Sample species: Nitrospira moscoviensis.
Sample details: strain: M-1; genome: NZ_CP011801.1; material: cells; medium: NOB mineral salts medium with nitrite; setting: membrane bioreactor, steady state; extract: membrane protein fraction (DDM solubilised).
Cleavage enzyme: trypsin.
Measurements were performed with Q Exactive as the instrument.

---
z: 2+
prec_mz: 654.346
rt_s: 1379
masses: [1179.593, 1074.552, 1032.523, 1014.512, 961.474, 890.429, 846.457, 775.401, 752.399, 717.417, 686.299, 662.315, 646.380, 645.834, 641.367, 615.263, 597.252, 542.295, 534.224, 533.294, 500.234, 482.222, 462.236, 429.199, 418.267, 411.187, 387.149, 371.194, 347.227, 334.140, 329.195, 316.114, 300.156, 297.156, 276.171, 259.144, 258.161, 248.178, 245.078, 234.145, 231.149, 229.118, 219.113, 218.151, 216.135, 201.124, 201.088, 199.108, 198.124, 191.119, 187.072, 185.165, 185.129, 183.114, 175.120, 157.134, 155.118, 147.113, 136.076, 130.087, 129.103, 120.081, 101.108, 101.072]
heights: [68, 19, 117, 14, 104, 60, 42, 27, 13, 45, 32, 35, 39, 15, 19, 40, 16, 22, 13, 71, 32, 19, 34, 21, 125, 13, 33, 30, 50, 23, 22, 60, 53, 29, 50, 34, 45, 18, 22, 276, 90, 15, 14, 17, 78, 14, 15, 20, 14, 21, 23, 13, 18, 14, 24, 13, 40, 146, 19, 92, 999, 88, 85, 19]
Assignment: KFADEALDALSK (very high, 99%)
Modified residues: none | Cleavages seen: 10 of 11 | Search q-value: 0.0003 | Protein: ATP synthase subunit b (atpF, A0A0K2GI75) | Protein positions: 153-164 | Organism: Nitrospira moscoviensis | Measured neutral mass: 1306.677 Da | Order taken from the database: A3-D4
What each peak is:
- a1, 101.108
- imm F, 120.081
- y1-H2O, 129.103
- y1-NH3, 130.087
- y1, 147.113
- int. AL-CO, 157.134
- int. LS-H2O, 183.114
- int. AL, 185.129
- int. AD, 187.072
- int. FA-CO, 191.119
- int. EA, 201.088
- int. LS, 201.124
- y2-H2O, 216.135
- int. FA, 219.113
- int. LD, 229.118
- y2, 234.145
- int. DE, 245.078
- a2, 248.178
- b2-H2O, 258.161
- b2-NH3, 259.144
- b2, 276.171
- int. ALD, 300.156
- int. ADE, 316.114
- b3-H2O, 329.195
- int. FAD, 334.140
- y3, 347.227
- int. ALDA, 371.194
- int. ADEA, 387.149
- y4, 418.267
- int. DEAL, 429.199
- b4, 462.236
- y5, 533.294
- prec-NH3 2+, 645.834
- y6, 646.380
- b6, 662.315
- y7, 717.417
- b7, 775.401
- y8, 846.457
- b8, 890.429
- y10-H2O, 1014.512
- y10, 1032.523
- b10, 1074.552
- y11, 1179.593